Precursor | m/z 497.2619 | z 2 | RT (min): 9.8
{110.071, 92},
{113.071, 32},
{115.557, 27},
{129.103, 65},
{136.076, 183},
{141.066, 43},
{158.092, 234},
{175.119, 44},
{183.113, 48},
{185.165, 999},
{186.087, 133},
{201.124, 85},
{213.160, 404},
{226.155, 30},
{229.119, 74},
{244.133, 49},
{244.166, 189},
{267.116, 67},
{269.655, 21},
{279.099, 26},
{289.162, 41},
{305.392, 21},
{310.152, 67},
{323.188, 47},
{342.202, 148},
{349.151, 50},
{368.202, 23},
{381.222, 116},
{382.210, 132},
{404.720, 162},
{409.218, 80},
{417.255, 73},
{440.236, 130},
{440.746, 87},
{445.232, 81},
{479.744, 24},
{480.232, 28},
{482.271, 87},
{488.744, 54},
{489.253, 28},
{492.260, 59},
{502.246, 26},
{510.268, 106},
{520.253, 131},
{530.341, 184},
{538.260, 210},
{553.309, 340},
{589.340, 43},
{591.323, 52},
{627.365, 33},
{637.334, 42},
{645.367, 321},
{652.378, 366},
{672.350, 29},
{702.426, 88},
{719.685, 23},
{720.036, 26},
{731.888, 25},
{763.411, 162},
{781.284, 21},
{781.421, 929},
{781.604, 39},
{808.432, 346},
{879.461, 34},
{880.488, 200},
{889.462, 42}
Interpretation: NAYDLKNR
Match confidence: very high, 99%
Lower-ranked matches: n/a
Theoretical neutral mass: 992.5039 Da
Precursor mass error: +5.3 ppm
Share of listed intensity explained: 25%
Backbone bonds with an ion: 7 of 7
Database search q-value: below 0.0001
Protein match: Glycosyl transferase family 51 (Amuc_2122, B2UPQ3)
Species: Akkermansia muciniphila
Neutral mass: 992.509 Da
Residues whose order the peaks leave open: none
Matched peaks: 136.076 immonium Y, 158.092 a2, 175.119 y1, 186.087 b2, 289.162 y2, 323.188 y5^2, 349.151 b3, 404.720 y6^2, 417.255 y3, 440.236 y7^2, 488.744 prec-NH3^2, 530.341 y4, 627.365 y5-H2O, 645.367 y5, 808.432 y6, 879.461 y7
Likely co-fragmented peptide: LVEVATHPK [z=2] - 213.160 b2, 244.166 y2, 342.202 b3, 381.222 y3, 482.271 y4, 553.309 y5, 652.378 y6, 781.421 y7, 880.488 y8

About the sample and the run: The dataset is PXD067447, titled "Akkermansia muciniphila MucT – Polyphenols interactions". The sample was prepared from Akkermansia muciniphila ATCC BAA-835. Conditions of this sample: strain: MucT (ATCC BAA-835); material: cells; medium: basal medium; treatment: vehicle control; time: 21 h. The peptides result from digestion with trypsin. MS2 spectra: HCD, acquired on Orbitrap Exploris 480.